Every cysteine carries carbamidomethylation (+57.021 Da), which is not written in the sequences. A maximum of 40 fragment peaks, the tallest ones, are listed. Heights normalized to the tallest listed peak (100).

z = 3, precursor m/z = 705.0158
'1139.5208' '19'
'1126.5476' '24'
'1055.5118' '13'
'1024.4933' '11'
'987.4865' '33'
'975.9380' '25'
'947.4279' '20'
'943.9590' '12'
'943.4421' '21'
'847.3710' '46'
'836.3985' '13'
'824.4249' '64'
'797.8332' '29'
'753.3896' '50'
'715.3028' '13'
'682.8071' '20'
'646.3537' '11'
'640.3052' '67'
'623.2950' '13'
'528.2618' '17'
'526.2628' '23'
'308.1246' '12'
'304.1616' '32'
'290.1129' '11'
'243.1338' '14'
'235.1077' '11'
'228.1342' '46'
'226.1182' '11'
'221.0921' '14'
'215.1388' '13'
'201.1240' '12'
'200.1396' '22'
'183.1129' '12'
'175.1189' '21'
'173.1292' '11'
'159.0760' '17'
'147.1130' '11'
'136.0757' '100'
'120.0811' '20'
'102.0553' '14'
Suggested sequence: LNIARN(+0.98)EQDAYAINSYTR
Estimated confidence: 0.50
Alternative assignments: LNIARNEQ(+0.98)DAYAINSYTR [0.40]
Too few site-determining ions to place the modification firmly.
Protein match: Acetyl-CoA acetyltransferase, mitochondrial (ACAT1, P24752)
Protein positions: 204-221
Observed mass: 2112.026 Da
Fragment annotation (first sequence): 136.0757 (Y immonium), 640.3052 (y5), 824.4249 (y7), 753.3896 (y6), 228.1342 (b2), 987.4865 (y8), 1126.5476 (b10), 526.2628 (y4), 200.1396 (a2), 175.1189 (y1), 528.2618 (b9 2+), 102.0553 (E immonium), 1055.5118 (b9), 235.1077 (internal AY)

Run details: Organism: Homo sapiens. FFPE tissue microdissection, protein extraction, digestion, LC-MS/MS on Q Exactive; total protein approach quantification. The sample: material: colorectal tissue, microdissected cells (FFPE); clinical group: cancer. The peptides come from proteins digested with trypsin. Fragmentation = HCD.